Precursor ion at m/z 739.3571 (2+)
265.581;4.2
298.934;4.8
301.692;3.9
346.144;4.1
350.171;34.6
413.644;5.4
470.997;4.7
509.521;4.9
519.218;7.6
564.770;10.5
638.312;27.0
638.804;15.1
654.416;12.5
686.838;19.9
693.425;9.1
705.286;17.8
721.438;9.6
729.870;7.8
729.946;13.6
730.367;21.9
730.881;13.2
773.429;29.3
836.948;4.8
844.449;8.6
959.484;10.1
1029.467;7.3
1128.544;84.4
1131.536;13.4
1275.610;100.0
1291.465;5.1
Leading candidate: AGFAGDDAPRAVFPS [confident]
Modifications: none | Mass error: -0.1 ppm | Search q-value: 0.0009 | Neutral mass: 1476.700 Da
Fragment matches: 1275.610 is b13, 1128.544 is b12, 350.171 is y3, 773.429 is y7, 638.312 is b13(2+), 686.838 is b14(2+), 705.286 is b8, 1131.536 is y11, 564.770 is b12(2+), 959.484 is y9, 519.218 is b6, 1029.467 is b11

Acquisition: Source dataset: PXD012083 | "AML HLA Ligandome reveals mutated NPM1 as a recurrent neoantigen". Sample source (organism): Homo sapiens. No protease was used to prepare these peptides. Note that fragmentation was by CID.